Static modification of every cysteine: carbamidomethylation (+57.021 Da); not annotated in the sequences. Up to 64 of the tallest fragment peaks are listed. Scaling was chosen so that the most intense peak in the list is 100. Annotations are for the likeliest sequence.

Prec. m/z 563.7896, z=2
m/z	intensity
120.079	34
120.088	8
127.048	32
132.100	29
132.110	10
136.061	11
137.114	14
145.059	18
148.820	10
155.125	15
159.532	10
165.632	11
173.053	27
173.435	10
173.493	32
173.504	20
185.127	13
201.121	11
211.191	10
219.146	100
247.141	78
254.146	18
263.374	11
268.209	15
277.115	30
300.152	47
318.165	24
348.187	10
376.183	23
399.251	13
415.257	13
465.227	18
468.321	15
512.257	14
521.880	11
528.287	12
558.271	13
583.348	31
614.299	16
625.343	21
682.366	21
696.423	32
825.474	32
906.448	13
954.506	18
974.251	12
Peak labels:
- 155.125: y1
- 268.209: y2
- 468.321: y4
- 583.348: y5
- 696.423: y6
- 825.474: y7
- 954.506: y8
- 173.053: b2
- 137.114: y1-H2O
- 145.059: a2
ID: GDEELDSLIK[+8.0142]
Match probability: 99%
Monoisotopic mass: 1125.5645 Da
Error: +0.1 ppm
Measured neutral mass: 1125.565 Da

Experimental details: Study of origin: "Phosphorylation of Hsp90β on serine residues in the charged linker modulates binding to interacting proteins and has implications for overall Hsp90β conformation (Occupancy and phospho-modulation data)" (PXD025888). Taxonomy: Homo sapiens. MS instrument: Orbitrap Fusion.